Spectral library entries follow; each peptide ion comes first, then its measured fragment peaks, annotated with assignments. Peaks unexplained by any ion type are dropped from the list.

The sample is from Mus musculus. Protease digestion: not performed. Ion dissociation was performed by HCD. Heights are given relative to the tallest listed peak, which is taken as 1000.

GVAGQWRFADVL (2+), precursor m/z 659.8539
101.072|91 <imm(Q)>
120.081|436 <imm(F)>
129.066|57 <int(AG)>
129.103|1000 <a2>
132.102|174 <y1>
143.118|68 <int(VA-CO)>
157.098|342 <b2>
159.092|112 <imm(W)>
171.113|53 <int(VA)>
187.108|132 <int(DV-CO)>
215.103|85 <int(DV)>
228.135|117 <b3>
231.171|110 <y2>
257.125|55 <int(AGQ)>
328.188|61 <y3-H2O>
334.141|43 <int(FAD)>
720.406|54 <y6>
755.398|47 <b7>
906.486|116 <y7>
973.503|58 <b9>
1088.531|373 <b10>
1091.567|146 <y9>
1162.604|171 <y10>
1187.600|54 <b11>
Estimated probability: 0.99